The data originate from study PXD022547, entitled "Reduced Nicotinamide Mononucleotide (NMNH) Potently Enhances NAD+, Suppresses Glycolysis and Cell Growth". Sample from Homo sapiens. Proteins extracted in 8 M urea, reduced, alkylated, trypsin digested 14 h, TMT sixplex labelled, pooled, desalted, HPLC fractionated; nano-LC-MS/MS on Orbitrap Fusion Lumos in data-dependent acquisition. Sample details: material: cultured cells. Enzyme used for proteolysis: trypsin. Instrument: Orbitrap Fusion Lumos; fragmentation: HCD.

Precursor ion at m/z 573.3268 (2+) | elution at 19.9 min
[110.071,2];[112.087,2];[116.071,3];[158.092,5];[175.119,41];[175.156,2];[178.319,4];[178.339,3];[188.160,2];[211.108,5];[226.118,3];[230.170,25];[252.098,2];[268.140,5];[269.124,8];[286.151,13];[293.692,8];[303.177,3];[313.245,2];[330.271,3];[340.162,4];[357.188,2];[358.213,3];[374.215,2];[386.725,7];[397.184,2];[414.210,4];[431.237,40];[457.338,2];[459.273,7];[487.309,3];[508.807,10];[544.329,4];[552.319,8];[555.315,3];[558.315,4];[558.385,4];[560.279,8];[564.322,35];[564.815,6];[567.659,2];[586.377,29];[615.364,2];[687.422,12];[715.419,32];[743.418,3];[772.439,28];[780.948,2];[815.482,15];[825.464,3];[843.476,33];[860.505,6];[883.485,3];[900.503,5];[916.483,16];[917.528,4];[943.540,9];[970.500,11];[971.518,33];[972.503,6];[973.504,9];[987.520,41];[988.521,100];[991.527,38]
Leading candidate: (ac)-SVK(tmt)EGAQR [0.99]
PTMs: acetylation on the N-terminus and a TMT 6/10/11-plex tag on K3 | Elemental formula: C45[13C]4H85N14[15N]O16 | Calculated mass: 1144.6403 Da | Matched intensity: 53% | From protein: Inverted formin-2 (INF2, Q27J81) | Position in protein: 2-9 | Species: Homo sapiens
Fragment ions:
y1+ 175.119
y4+ 431.237
p-H2O++ 564.322
b6+ 843.476
b4+ 715.419
b3+ 586.377
b5+ 772.439
whole tag 230.170
a6+ 815.482
y2-NH3+ 286.151
a4+ 687.422
y7++ 508.807
y5+ 560.279
b5++ 386.725
y6++ 459.273
p-NH3++ 564.815
y1-NH3+ 158.092
b2-H2O+ 211.108
y6-NH3+ 900.503
y6+ 917.528
y4-NH3+ 414.210
internal K(tmt)EG 544.329
a3+ 558.385
internal K(tmt)E 487.309
b4++ 358.213
y2+ 303.177
b6-H2O+ 825.464
internal K(tmt)EGA 615.364
y3-NH3+ 357.188
y3+ 374.215
Imm-R-NH3 112.087